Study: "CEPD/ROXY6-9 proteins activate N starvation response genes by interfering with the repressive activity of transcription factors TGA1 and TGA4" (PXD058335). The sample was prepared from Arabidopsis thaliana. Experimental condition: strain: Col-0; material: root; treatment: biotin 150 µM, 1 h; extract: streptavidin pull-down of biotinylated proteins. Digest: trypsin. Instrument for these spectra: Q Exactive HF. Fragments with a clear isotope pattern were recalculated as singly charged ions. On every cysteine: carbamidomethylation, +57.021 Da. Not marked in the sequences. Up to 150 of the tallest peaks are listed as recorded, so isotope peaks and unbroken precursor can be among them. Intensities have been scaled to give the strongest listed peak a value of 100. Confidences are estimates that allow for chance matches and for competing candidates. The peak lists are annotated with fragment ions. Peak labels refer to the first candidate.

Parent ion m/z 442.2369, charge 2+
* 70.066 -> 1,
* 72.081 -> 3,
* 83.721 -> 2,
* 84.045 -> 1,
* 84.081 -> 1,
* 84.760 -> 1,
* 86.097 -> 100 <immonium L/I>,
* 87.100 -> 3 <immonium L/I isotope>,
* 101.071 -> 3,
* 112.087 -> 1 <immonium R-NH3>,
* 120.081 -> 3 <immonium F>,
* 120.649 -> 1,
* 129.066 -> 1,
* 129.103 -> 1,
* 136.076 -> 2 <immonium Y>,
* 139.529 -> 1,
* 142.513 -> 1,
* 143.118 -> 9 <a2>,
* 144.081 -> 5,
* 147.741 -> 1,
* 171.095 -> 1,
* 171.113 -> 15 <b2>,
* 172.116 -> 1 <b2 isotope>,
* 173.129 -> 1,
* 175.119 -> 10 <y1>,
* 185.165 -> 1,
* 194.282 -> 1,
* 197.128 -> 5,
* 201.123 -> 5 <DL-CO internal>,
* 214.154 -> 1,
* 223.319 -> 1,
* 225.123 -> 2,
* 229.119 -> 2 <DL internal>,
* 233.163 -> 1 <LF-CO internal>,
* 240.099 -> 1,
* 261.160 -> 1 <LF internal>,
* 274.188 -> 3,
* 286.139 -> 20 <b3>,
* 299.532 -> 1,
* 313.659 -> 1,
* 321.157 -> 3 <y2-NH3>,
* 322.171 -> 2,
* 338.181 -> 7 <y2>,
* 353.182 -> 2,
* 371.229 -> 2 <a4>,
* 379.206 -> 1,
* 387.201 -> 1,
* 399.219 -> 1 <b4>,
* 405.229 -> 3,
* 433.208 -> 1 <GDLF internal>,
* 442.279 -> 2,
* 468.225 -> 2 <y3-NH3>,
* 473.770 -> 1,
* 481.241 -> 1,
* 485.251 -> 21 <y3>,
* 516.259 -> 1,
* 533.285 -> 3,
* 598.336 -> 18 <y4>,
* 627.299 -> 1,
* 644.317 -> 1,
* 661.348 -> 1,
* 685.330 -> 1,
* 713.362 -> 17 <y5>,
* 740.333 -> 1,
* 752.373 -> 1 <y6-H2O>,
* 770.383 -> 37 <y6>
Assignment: LGDLFYR (0.99)
Chemical formula: C42H62N10O11; Theoretical neutral mass: 882.4600 Da; Explained intensity: 84%; Cleavages seen: 6 of 6; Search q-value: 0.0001; Residues whose order the peaks leave open: none